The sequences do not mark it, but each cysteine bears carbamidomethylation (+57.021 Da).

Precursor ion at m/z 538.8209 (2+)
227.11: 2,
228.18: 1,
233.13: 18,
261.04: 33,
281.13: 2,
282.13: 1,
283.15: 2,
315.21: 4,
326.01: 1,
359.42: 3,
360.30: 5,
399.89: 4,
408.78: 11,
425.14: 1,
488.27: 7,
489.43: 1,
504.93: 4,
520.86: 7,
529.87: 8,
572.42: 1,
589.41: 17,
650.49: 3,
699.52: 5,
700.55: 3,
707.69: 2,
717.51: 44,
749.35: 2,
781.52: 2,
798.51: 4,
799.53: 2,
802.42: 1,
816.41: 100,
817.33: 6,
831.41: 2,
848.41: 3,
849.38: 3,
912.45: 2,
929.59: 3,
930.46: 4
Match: FLVQTEVLK
Estimated confidence: firm
Molecular formula: C51H85N11O14
Theoretical neutral mass: 1075.6277 Da
Error: -0.5 ppm
Matched intensity: 79%
Precursor neutral mass: 1075.627 Da
Order not shown by the fragments: Q4-L8
Interpreted peaks:
233.13: a2+
261.04: b2+
360.30: b3+
408.78: y7++
529.87: precursor-H2O++
589.41: y5+ or b5+
699.52: y6-H2O+
700.55: y6-H2O+ isotope
717.51: y6+
798.51: y7-H2O+
816.41: y7+
929.59: y8+
930.46: b8+

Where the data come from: Sampled organism(s): Oryza sativa. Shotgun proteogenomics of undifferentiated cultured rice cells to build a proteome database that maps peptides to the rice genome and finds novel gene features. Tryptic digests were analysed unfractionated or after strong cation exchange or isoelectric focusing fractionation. Cleavage enzyme: trypsin. Measurements were performed with LTQ Orbitrap as the instrument. Fragments were measured at unit resolution, so match them within 0.5 m/z.